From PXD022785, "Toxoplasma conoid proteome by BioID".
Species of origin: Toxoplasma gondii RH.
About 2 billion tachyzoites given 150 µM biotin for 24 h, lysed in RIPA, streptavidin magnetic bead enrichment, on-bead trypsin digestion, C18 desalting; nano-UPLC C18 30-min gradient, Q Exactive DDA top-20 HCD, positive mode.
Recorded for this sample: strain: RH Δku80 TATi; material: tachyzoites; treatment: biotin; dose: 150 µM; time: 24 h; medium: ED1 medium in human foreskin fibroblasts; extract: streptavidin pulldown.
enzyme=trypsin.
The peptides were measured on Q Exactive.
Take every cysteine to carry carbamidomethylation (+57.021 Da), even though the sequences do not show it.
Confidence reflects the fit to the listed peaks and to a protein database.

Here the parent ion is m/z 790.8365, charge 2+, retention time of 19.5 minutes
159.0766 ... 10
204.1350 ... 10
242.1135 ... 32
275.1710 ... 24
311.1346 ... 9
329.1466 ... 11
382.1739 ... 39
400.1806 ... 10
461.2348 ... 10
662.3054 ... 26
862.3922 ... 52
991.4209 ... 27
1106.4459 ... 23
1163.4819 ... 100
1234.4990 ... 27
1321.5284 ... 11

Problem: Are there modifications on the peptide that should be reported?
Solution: None to report.

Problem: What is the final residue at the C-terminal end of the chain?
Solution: The residue is lysine (K).

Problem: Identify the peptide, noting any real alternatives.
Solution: {"GTTSAGDEAENSGEAGK": "very strong, 99%"}

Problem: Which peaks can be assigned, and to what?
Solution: y2 204.1350, y3 275.1710, y5 461.2348, y7 662.3054, y9 862.3922, y10 991.4209, y11 1106.4459, y12 1163.4819, y13 1234.4990, y14 1321.5284, b2 159.0766, b3-H2O 242.1135, b4-H2O 329.1466, b5-H2O 400.1806

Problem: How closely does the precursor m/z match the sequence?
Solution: Calculated m/z 790.8372 implies an error of -0.8 ppm.